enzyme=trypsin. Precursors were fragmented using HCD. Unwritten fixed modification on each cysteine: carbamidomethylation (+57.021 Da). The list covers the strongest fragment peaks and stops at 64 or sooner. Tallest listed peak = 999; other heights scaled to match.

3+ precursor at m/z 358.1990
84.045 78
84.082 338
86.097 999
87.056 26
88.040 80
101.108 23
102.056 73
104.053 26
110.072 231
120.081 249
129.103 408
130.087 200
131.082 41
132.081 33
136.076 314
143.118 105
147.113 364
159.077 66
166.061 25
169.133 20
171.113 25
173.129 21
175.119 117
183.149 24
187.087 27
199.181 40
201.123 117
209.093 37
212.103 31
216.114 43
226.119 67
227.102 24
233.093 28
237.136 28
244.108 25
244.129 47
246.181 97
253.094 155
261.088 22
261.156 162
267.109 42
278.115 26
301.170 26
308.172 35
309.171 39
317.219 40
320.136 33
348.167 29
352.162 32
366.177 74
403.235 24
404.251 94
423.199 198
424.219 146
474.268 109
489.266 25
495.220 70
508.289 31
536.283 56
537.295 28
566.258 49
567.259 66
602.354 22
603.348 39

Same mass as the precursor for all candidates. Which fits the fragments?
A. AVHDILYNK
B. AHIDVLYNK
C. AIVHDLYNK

It is A, AVHDILYNK. The counts of b and y ions that match are 9 for A, 6 for B and 6 for C.

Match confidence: near certain
Peak labels: 147.113 [y1 +K], 261.156 [y2 +N], 131.082 [y2++], 424.219 [y3 +Y], 171.113 [b2 +AV], 308.172 [b3 +H], 423.199 [b4 +D], 212.103 [b4++], 536.283 [b5 +I], 129.103 [y1-H2O], 130.087 [y1-NH3], 244.129 [y2-NH3], 143.118 [a2], 508.289 [a5], 237.136 [int. VH], 253.094 [int. HD], 278.115 [int. YN], 352.162 [int. VHD], 84.082 [imm. K-NH3], 86.097 [imm. L/I], 87.056 [imm. N], 88.040 [imm. D], 101.108 [imm. K], 110.072 [imm. H], 136.076 [imm. Y]
Likely interfering peptide: DIHEAVSAVK (3+, m/z 356.86): 246.181 [y2], 317.219 [y3], 366.177 [b3], 404.251 [y4], 495.220 [b4], 566.258 [b5]